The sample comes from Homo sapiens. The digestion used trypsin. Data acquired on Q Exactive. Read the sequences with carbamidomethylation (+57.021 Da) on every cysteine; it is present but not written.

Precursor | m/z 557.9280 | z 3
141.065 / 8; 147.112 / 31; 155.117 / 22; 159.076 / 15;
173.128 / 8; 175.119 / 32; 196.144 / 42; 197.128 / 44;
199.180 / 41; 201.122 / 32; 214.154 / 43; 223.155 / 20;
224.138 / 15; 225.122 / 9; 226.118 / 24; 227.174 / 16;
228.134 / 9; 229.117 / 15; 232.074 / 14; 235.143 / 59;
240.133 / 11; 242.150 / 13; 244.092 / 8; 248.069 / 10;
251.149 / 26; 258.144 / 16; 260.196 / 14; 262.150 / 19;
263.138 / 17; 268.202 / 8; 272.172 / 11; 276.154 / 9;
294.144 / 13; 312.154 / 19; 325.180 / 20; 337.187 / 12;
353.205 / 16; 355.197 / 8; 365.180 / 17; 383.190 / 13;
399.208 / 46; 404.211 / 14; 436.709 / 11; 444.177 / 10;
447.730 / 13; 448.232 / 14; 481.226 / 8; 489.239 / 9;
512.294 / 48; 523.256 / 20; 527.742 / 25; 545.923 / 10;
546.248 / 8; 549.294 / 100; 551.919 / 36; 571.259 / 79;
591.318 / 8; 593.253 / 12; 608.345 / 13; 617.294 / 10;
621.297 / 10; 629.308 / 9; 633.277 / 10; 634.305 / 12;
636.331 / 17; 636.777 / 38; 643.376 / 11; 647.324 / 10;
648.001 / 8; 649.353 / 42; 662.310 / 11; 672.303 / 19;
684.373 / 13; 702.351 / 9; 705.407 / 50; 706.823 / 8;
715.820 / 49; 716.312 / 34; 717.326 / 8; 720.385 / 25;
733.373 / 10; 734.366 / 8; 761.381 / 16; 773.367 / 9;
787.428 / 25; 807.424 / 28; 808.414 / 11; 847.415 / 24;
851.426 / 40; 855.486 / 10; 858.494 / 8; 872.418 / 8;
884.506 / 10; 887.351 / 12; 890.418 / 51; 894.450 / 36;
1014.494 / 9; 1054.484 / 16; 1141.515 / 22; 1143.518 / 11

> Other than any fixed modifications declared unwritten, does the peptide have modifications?
No modification to report.

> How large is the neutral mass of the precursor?
With 1.00728 as the proton mass, (m/z − 1.00728) × 3 = 1670.762 Da.

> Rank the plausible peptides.
QLSAMSCSSAHLHSR
Probability: 99%

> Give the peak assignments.
175.119 (y1), 214.154 (a2), 224.138 (b2-H2O), 225.122 (b2-NH3), 242.150 (b2), 262.150 (y2), 312.154 (b3-NH3), 325.180 (y5^2), 383.190 (b4-NH3), 399.208 (y3), 404.211 (y7^2), 447.730 (y8^2), 448.232 (y8^2 isotope), 512.294 (y4), 527.742 (y9^2), 551.919 (precursor-H2O^3), 571.259 (y10^2), 636.777 (y11^2), 649.353 (y5), 672.303 (y12^2), 715.820 (y13^2), 720.385 (y6), 807.424 (y7), 894.450 (y8), 1054.484 (y9), 1141.515 (y10)

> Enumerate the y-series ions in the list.
y1, y2, y3, y4, y5, y6, y7, y8, y9, y10, y11, y12 and y13.

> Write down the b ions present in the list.
b2.